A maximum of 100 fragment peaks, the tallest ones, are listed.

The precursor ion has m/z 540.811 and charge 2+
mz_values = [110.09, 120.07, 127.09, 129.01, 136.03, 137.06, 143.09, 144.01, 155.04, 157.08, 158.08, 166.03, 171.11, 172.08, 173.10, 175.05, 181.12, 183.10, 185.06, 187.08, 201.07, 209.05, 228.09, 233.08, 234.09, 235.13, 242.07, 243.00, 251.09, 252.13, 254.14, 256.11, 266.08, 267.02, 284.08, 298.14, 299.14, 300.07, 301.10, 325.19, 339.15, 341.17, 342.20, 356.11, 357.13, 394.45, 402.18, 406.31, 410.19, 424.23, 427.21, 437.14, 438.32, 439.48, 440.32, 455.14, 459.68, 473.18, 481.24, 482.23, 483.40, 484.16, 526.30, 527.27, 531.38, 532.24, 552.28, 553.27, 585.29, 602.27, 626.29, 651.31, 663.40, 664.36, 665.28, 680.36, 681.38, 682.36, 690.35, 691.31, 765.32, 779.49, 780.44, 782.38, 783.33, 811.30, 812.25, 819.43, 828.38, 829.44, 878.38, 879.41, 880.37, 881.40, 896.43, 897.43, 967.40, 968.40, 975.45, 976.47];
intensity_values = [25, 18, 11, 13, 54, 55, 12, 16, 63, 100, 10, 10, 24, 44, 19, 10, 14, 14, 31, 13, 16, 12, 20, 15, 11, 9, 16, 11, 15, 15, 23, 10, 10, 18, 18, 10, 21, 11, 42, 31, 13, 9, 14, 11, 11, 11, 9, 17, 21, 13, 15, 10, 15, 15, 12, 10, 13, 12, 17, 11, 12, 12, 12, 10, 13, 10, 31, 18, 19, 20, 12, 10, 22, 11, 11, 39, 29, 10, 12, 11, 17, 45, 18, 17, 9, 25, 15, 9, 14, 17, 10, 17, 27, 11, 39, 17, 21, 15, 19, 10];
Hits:
- AINTQEVAVK(+8)	99%
Molecular formula: C40[13C]6H81N11[15N]2O16
Cleavages seen: 8 of 9
Protein: Huntingtin-interacting protein 1 (HIP1, O00291)
Protein's organism: Homo sapiens
Peak annotations: y1-H2O = 137.06, y1 = 155.04, a2 = 157.08, b2 = 185.06, y2 = 254.14, b3 = 299.14, y3 = 325.19, y4 = 424.23, y5 = 553.27, y6 = 681.38, y6 iso1 = 682.36, y7 = 782.38, y7 iso1 = 783.33, y8-NH3 = 879.41, y8 = 896.43, y8 iso1 = 897.43

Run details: Organism of origin: Homo sapiens. Acquisition was done on Orbitrap Fusion. Expect fragment mass errors of up to 0.5 m/z.